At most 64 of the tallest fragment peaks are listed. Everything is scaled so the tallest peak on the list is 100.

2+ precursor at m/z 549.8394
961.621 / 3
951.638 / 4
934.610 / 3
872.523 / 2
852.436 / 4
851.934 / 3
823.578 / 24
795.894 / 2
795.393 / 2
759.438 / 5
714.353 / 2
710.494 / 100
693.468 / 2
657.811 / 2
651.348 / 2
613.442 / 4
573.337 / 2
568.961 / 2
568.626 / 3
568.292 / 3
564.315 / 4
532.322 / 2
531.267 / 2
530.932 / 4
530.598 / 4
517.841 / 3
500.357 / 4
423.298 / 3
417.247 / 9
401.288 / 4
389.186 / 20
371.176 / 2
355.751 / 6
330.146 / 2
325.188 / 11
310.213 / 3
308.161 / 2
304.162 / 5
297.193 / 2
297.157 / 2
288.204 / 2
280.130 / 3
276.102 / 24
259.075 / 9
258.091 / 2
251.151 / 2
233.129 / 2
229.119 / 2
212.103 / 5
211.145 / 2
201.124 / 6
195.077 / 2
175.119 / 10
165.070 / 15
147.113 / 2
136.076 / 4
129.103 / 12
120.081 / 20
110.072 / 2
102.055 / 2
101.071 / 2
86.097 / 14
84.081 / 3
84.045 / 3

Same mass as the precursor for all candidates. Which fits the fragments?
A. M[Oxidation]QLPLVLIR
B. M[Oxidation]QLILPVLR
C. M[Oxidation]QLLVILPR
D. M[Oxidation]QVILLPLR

M[Oxidation]QLPLVLIR, candidate A.

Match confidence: 99%
Matched peaks: 84.045 -> Imm-Q-NH3, 86.097 -> Imm-L/I, 101.071 -> Imm-Q, 175.119 -> y1, 211.145 -> int. LP, 212.103 -> b2-CH4SO, 258.091 -> b2-H2O, 259.075 -> b2-NH3, 276.102 -> b2, 288.204 -> y2, 310.213 -> int. PLV, 325.188 -> b3-CH4SO, 355.751 -> y6++, 371.176 -> b3-H2O, 389.186 -> b3, 401.288 -> y3, 423.298 -> int. LPLV, 500.357 -> y4, 517.841 -> p-CH4SO++, 613.442 -> y5, 693.468 -> y6-NH3, 710.494 -> y6, 823.578 -> y7, 934.610 -> y8-NH3, 951.638 -> y8